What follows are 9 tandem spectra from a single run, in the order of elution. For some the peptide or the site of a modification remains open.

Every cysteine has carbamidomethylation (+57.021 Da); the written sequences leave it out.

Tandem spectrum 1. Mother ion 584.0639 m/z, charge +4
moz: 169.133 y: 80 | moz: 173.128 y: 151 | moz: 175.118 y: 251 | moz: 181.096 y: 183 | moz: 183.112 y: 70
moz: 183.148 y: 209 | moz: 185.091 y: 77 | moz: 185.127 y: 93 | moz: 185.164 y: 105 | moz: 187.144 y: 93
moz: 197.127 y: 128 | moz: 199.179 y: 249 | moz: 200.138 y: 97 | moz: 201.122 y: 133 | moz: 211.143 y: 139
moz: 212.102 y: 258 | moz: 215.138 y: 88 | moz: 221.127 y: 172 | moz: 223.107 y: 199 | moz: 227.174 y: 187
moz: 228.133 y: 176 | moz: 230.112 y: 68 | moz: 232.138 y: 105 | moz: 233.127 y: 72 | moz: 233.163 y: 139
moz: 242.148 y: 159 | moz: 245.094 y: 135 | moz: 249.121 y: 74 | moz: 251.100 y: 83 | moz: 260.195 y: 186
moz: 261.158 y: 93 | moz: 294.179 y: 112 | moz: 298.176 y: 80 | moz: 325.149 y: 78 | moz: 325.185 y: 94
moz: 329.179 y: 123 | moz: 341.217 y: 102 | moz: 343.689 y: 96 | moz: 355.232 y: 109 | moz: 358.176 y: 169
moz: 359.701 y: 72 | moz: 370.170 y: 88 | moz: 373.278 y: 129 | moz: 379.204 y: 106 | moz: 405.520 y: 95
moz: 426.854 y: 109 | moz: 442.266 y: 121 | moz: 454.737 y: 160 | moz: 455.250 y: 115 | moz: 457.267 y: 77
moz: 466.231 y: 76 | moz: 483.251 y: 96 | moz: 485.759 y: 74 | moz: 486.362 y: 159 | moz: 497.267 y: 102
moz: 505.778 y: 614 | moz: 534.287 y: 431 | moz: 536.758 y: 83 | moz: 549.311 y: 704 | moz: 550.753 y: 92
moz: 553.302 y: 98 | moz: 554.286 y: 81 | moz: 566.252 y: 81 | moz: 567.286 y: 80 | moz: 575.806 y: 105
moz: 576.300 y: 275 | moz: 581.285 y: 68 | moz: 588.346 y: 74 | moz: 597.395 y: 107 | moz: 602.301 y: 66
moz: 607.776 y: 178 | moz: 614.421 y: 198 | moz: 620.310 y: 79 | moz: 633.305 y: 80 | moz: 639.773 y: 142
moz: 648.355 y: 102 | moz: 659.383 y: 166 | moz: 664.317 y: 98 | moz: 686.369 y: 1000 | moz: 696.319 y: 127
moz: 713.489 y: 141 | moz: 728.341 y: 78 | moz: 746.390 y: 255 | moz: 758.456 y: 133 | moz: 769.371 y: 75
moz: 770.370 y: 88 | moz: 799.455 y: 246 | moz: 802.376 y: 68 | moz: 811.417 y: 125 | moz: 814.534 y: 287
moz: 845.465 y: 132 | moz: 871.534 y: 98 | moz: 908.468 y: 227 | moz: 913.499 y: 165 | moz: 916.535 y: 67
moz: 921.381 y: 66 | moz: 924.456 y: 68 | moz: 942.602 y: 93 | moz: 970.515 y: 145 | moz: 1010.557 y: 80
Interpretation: M[+15.9949]PLATSTDHGHNLQTVQLLIK
Confidence: near certain
What each peak is: y7 (814.534), y5 (614.421), y2 (260.195), b2-CH4SO (181.096), b3 (358.176), y4 (486.362), b12²⁺ (639.773), y6 (713.489), b2 (245.094), y3 (373.278), b13²⁺ (696.319), b3-CH4SO (294.179), b12³⁺ (426.854), y5-NH3 (597.395), y3²⁺ (187.144), y8 (942.602), b8-CH4SO (769.371)

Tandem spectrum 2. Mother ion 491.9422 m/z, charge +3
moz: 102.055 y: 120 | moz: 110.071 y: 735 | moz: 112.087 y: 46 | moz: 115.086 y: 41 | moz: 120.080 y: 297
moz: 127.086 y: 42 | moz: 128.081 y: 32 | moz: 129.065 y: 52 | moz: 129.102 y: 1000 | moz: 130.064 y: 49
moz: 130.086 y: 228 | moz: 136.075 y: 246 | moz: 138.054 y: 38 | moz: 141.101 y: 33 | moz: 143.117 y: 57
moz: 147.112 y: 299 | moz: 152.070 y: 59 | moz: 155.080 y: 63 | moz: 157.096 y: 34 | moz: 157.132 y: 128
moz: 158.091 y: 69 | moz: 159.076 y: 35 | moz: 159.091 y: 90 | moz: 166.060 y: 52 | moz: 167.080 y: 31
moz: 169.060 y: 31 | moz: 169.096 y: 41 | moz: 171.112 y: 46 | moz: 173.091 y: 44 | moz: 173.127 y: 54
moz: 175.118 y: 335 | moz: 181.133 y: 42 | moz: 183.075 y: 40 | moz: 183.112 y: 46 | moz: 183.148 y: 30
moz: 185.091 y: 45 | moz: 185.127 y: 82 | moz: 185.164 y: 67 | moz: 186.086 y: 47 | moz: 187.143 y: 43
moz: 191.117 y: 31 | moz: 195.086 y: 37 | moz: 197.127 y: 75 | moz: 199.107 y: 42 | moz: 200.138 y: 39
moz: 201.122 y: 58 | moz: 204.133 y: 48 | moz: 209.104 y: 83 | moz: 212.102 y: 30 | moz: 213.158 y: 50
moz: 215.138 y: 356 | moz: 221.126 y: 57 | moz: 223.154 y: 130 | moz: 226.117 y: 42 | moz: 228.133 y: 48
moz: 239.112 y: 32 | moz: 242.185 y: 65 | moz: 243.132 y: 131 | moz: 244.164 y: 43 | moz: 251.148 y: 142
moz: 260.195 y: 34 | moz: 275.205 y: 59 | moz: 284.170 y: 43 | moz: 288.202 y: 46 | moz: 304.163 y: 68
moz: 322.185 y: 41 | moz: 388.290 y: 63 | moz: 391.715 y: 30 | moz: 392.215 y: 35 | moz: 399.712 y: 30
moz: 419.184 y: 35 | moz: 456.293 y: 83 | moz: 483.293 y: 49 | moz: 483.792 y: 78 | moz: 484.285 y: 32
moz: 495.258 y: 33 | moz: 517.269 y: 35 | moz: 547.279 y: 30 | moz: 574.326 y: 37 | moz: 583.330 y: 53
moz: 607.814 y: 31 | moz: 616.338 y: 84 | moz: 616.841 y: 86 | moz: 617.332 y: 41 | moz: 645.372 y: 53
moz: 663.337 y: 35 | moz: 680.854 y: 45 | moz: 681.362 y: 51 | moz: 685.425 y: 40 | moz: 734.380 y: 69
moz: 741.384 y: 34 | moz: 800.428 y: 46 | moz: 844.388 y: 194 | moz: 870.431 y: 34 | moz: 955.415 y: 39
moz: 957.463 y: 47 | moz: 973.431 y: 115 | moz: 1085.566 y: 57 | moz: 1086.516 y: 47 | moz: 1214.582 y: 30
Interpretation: LQQILNFQNDLK
Confidence: toss-up
Alternative assignments: IEMLEREVSVLR (long shot)
Another sequence also explains some of the peaks.
What each peak is for the leading candidate: y1-H2O (129.102), y1 (147.112), Imm-F (120.080), y1-NH3 (130.086), y10²⁺ (616.841), y2-H2O (242.185), b4 (483.293), y11²⁺ (680.854), y5 (617.332), y2 (260.195)

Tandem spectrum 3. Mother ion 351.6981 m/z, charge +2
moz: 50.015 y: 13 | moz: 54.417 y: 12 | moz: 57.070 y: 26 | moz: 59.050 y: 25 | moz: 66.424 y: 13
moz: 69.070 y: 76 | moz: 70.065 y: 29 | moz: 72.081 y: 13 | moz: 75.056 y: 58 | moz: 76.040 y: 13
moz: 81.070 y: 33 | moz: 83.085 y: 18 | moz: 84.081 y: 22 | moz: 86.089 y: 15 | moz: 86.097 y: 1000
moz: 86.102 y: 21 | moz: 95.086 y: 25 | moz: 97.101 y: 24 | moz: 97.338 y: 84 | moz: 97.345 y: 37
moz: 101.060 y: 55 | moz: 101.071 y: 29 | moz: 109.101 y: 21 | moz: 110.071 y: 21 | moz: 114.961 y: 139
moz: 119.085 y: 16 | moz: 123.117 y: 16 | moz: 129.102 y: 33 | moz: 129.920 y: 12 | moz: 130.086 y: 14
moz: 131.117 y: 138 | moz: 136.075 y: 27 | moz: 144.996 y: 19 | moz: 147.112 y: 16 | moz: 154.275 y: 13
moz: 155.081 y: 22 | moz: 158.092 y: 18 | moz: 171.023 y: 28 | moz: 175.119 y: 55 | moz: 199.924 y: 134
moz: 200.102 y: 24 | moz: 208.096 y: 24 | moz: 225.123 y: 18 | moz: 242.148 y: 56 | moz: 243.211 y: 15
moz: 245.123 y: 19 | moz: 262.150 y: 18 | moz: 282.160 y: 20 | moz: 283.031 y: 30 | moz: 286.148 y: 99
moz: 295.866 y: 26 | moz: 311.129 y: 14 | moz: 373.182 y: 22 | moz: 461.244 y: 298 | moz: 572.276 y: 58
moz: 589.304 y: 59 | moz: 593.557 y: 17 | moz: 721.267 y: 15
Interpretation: LGAQASR
Confidence: long shot
What each peak is: Imm-L/I (86.097), y4 (461.244), y6-H2O²⁺ (286.148), y6 (589.304), y6-NH3 (572.276), b3 (242.148), y1 (175.119), Imm-Q (101.071), int(AQ) (200.102), y2-NH3 (245.123), y2 (262.150), y1-NH3 (158.092)

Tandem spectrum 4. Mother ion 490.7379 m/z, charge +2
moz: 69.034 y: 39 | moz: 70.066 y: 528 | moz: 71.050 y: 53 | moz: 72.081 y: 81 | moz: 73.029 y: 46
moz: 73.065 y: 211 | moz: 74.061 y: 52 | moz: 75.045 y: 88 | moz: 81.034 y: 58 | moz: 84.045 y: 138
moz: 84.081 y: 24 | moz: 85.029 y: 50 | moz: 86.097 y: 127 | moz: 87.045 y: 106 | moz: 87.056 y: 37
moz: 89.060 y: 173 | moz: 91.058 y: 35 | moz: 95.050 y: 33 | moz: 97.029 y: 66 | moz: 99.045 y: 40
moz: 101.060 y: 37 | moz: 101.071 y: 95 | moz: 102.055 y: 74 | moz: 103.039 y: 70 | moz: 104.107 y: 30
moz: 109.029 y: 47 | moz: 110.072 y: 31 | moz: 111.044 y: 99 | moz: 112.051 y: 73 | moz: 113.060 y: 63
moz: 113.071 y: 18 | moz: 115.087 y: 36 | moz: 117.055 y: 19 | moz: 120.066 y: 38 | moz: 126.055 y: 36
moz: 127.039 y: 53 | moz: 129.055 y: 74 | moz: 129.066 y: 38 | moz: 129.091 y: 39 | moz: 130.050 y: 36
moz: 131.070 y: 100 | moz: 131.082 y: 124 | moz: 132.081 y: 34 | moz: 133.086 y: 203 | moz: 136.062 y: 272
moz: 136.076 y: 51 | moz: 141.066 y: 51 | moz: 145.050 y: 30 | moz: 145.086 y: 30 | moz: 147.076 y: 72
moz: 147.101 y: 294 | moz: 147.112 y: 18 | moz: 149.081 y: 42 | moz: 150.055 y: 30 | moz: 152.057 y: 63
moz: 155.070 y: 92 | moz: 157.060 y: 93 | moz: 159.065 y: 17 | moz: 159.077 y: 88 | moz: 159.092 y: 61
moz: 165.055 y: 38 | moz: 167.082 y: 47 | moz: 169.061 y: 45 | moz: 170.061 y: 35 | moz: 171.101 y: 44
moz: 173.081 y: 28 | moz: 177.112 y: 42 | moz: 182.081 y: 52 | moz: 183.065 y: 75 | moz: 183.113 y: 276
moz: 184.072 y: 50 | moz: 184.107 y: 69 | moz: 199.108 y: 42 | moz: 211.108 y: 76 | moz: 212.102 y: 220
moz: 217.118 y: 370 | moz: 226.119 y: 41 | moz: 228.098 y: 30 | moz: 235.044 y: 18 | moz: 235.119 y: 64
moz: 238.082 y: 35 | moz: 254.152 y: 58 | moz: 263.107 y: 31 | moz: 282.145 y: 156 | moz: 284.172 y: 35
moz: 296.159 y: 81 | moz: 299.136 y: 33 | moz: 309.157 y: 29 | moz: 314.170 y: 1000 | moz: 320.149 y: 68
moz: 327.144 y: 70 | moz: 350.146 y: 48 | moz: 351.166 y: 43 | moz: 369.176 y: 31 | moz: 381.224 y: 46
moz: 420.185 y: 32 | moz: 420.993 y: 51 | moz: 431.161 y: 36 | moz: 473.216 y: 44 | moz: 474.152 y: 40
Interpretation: [-17.0265]-QVASSPNPPT
Confidence: near certain
What each peak is: y3 (314.170), Imm-P (70.066), y2 (217.118), a2 (183.113), b3 (282.145), a1 (84.045), Imm-Q (101.071), Imm-V (72.081), y3-H2O (296.159), b2 (211.108), y1-H2O (102.055), a3 (254.152), Imm-T (74.061), b4-H2O (351.166), y2-H2O (199.108), y1 (120.066), Imm-N (87.056), int(SPN) (299.136), b4 (369.176), int(PNP) (309.157)

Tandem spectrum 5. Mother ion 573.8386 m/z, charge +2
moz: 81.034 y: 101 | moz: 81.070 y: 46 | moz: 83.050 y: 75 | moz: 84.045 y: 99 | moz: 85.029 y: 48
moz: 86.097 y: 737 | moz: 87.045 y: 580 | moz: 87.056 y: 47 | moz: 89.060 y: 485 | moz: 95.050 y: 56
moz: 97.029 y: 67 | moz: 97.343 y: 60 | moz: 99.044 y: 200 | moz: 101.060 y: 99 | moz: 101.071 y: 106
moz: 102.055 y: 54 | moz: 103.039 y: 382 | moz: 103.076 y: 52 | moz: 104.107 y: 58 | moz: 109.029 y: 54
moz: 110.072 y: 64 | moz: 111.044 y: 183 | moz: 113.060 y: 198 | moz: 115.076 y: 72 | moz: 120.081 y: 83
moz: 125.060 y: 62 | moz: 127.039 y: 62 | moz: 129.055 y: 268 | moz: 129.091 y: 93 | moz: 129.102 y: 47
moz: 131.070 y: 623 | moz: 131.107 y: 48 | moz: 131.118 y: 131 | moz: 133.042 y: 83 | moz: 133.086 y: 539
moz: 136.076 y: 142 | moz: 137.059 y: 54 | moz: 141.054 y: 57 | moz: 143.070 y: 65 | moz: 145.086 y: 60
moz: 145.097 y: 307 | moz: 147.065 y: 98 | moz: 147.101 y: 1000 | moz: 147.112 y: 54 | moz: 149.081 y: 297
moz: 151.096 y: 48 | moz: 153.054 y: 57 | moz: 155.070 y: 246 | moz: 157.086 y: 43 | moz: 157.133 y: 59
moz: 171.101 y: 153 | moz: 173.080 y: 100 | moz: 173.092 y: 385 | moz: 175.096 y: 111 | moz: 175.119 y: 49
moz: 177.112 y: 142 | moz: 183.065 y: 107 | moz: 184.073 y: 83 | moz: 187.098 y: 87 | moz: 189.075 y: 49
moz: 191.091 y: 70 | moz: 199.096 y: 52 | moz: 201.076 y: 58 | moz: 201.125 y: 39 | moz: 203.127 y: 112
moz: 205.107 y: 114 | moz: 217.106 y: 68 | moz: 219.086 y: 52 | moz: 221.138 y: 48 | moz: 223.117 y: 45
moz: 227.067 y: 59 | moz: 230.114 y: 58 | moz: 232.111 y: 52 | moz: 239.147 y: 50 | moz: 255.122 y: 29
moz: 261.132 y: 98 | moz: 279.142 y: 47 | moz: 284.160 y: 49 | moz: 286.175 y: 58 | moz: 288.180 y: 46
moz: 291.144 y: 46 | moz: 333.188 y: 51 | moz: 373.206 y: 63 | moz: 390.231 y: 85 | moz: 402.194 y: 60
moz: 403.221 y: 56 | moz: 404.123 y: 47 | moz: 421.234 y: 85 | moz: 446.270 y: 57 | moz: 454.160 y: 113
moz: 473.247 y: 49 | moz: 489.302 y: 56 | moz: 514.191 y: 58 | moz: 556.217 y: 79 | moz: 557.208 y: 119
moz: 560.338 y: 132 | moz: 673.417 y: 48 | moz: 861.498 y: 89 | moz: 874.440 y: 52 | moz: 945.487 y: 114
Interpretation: TALSTIAVATAK
Confidence: near certain
What each peak is: Imm-L/I (86.097), b2 (173.092), a2 (145.097), y6 (560.338), y9 (861.498), y4 (390.231), b4 (373.206), b3 (286.175), y5 (489.302), y1 (147.112), y7 (673.417), y1-H2O (129.102), y2-NH3 (201.125)

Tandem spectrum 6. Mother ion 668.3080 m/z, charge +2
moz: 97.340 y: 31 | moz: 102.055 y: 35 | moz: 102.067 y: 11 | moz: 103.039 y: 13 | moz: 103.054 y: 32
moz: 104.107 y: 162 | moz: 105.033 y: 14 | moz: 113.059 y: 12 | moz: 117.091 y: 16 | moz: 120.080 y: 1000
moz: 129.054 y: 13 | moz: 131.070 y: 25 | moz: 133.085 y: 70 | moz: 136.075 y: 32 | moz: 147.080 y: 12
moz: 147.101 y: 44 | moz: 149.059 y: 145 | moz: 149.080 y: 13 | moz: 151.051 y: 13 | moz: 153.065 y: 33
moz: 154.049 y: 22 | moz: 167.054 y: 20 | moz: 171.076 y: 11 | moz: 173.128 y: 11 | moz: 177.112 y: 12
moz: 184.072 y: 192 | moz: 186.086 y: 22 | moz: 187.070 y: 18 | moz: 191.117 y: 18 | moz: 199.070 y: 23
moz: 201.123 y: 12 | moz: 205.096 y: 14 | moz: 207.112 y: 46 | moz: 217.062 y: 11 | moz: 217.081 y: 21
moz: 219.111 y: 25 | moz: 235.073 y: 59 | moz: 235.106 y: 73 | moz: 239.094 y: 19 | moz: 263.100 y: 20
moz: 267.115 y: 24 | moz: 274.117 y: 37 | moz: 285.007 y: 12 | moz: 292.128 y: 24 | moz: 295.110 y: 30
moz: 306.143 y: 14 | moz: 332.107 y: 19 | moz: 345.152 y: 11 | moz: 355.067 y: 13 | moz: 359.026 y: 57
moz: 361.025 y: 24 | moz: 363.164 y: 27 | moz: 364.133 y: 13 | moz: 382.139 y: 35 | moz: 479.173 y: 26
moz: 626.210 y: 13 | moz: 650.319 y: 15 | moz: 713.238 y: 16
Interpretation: unassigned

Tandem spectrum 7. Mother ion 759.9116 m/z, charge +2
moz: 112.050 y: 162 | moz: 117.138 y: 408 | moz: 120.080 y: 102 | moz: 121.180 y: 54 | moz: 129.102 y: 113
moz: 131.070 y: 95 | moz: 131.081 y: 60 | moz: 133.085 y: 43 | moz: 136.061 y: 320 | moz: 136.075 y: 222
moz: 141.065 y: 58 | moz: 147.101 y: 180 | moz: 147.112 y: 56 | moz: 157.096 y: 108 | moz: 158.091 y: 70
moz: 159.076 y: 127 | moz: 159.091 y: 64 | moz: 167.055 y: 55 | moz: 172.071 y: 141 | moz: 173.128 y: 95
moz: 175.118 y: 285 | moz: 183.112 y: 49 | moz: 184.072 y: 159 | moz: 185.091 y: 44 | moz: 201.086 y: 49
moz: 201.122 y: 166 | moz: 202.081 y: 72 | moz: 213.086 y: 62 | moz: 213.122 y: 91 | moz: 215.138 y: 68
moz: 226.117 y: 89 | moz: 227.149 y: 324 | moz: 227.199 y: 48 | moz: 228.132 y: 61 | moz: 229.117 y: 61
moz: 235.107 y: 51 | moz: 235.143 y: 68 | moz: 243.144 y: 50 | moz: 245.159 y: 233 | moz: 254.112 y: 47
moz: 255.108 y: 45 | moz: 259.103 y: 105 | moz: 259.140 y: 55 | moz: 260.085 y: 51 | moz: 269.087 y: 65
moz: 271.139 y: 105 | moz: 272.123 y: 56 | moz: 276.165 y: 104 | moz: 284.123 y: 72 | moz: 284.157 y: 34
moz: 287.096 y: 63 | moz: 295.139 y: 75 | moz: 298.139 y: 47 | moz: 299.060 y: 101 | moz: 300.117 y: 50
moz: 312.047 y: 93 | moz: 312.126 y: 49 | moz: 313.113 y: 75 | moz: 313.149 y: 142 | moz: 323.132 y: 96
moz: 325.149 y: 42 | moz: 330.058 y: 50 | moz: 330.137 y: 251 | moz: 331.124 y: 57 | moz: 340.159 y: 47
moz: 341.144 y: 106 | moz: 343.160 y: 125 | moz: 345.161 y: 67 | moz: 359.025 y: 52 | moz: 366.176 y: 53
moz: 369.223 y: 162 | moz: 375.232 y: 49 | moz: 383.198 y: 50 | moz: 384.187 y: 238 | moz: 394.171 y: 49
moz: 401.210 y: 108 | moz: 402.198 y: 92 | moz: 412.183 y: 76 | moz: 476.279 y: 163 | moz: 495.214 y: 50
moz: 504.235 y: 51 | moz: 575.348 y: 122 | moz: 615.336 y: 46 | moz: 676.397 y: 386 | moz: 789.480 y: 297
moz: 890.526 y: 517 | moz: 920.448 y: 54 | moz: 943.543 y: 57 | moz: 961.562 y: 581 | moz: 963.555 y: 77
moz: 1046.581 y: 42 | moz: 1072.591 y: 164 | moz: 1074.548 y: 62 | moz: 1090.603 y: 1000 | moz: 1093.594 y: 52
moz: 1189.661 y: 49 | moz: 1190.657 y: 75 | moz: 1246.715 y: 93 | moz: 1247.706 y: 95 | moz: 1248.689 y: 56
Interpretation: ASNGVEATITVTVTR
Confidence: near certain
What each peak is: y10 (1090.603), y9 (961.562), y8 (890.526), y6 (676.397), y7 (789.480), y1 (175.118), b4 (330.137), int(TV) (201.122), y10-H2O (1072.591), y4 (476.279), int(SN-H2O) (184.072), int(NG) (172.071), b2 (159.076), y5 (575.348), int(GV-CO) (129.102), int(GV) (157.096), int(SNG) (259.103), int(NGV) (271.139), y2 (276.165), int(TV-CO) (173.128), b5-NH3 (412.183), b4-NH3 (313.113), int(SN) (202.081), y1-NH3 (158.091), int(TI) (215.138), int(VE) (229.117), a2 (131.081), b2-H2O (141.065), y9-H2O (943.543), y2-NH3 (259.140), int(TV-H2O) (183.112), y3 (375.232), y11 (1189.661), b4-H2O (312.126), int(EA) (201.086), y12-NH3²⁺ (615.336), b3-H2O (255.108)

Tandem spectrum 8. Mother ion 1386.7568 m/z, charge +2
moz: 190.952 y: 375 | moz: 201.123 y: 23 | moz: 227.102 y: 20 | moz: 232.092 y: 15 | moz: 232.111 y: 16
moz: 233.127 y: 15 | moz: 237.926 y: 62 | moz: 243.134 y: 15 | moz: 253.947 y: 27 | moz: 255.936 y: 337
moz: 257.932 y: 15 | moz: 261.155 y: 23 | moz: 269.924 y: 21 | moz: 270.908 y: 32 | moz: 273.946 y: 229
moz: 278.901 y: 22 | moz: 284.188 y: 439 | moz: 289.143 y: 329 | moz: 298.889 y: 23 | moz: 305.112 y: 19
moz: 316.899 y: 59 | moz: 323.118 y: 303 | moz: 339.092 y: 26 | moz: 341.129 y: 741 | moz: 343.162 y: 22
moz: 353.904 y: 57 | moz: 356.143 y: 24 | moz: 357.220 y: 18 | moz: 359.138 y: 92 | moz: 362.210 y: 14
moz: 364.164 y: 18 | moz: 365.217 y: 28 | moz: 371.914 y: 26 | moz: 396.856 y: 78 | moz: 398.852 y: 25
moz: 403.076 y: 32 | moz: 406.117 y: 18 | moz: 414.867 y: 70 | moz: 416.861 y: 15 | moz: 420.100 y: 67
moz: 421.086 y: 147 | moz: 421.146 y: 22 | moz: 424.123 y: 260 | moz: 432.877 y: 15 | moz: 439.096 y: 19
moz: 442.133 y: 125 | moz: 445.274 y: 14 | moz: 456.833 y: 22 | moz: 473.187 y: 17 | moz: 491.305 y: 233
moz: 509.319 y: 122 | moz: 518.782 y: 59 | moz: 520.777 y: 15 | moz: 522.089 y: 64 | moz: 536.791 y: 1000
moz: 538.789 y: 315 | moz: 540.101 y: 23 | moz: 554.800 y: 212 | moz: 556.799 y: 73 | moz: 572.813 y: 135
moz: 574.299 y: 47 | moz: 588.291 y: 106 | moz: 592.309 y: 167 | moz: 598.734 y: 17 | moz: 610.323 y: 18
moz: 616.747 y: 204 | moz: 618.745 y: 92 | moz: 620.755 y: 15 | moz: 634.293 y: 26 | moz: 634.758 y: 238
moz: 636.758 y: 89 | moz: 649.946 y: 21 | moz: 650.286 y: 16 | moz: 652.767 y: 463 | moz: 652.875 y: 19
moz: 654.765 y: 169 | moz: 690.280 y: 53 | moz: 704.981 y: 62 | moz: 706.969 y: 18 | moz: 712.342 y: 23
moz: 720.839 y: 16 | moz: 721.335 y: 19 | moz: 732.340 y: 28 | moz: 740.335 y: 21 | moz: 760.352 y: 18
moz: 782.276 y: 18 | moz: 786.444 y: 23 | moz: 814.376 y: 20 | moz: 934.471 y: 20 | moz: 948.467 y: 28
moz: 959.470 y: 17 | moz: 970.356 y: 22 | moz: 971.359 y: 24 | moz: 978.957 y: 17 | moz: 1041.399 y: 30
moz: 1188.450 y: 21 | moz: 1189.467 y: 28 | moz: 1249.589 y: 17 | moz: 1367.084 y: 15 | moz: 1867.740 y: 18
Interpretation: unidentified

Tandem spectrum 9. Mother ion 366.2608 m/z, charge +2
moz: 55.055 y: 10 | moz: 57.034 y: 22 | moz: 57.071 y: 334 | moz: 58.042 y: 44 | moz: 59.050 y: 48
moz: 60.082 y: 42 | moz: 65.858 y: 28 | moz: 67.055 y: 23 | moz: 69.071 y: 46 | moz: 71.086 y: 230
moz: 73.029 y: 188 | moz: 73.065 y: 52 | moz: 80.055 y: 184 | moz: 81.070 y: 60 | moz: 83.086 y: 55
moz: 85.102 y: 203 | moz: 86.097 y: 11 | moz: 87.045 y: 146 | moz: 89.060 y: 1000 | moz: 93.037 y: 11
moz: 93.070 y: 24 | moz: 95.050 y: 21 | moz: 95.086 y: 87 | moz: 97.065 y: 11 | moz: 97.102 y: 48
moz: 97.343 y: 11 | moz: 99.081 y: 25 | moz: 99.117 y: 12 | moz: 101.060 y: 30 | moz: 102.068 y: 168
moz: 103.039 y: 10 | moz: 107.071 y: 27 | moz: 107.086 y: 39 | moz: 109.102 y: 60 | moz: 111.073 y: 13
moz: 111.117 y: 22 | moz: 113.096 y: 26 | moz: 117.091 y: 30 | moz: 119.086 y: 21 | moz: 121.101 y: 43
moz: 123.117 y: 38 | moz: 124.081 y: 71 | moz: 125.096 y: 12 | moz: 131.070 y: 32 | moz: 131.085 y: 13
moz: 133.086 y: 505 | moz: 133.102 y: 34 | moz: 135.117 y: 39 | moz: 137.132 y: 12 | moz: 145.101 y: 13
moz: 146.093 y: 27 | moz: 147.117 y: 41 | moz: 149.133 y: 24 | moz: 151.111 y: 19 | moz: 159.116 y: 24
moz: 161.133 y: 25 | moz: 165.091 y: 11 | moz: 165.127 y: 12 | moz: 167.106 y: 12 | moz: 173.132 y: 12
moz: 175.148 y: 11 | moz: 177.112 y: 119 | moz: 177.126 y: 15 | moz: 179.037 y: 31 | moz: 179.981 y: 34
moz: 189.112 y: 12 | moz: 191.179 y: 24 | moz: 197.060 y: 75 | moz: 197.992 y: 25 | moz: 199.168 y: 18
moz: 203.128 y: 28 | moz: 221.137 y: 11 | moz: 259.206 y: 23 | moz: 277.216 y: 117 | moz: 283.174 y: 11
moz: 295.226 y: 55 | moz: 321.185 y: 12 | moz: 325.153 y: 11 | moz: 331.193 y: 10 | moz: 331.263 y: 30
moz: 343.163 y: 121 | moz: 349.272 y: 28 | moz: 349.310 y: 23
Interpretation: not identified

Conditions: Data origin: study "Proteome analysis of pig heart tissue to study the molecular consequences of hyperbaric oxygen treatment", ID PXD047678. Sampled organism(s): Sus scrofa domesticus. Sample conditions: material: heart tissue (left ventricle); treatment: control (normobaric ventilation); extract: Triton X-100 soluble supernatant. Proteins were subjected to digestion with trypsin. The measurements used Q Exactive as the mass spectrometer and HCD for fragmentation.